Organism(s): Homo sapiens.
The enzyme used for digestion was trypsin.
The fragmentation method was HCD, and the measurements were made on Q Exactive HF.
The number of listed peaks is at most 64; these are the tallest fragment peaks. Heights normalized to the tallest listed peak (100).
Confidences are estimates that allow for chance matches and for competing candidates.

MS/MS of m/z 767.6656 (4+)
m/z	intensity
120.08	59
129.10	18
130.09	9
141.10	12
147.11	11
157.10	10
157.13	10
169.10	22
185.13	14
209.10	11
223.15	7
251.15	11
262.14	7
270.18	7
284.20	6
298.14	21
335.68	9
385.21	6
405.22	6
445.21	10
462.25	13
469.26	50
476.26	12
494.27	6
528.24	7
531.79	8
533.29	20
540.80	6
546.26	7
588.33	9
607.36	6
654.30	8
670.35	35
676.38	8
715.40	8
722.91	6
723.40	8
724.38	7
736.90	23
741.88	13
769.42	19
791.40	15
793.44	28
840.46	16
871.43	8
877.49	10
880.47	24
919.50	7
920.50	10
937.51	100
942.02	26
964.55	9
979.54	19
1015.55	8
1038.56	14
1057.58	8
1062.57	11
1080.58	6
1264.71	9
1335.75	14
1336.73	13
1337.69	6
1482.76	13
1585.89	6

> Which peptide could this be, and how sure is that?
[Carbamyl]-LLSHC[Carbamidomethyl]LLVTLAAHLPAEFTPAVHASLDK (high, 85%)

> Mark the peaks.
y9 = 937.51 | immonium F = 120.08 | y9++ = 469.26 | y6 = 670.35 | b14++ = 793.44 | b17++ = 942.02 | b7 = 880.47 | b13++ = 736.90 | internal PA = 169.10 | internal PAE = 298.14 | y5 = 533.29 | y7 = 769.42 | b8 = 979.54 | a1 = 129.10 | y8 = 840.46 | b12 = 1335.75 | internal LA = 185.13 | y10 = 1038.56 | y14 = 1482.76 | y4 = 462.25 | y14++ = 741.88 | b4-H2O = 476.26 | internal PA-CO = 141.10 | b9-H2O = 1062.57 | y1 = 147.11 | internal HL = 251.15 | internal AH = 209.10 | b16++ = 877.49 | b1 = 157.10 | internal LA-CO = 157.13 | internal PAEF = 445.21 | b10-H2O++ = 588.33 | y6++ = 335.68 | y1-NH3 = 130.09 | b11 = 1264.71 | b18++ = 1015.55 | b5 = 654.30 | b9-H2O++ = 531.79 | y9-H2O = 919.50 | b2 = 270.18 | internal HL-CO = 223.15 | internal PAEFT = 546.26 | y2 = 262.14 | internal PAVH = 405.22 | b9 = 1080.58 | y7++ = 385.21 | b14 = 1585.89 | b4 = 494.27 | b9++ = 540.80

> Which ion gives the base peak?
The ion y9 accounts for m/z 937.51: the last 9 residues (PAVHASLDK), charge 1+.

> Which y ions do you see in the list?
y1, y2, y4, y5, y6, y7, y8, y9, y10 and y14.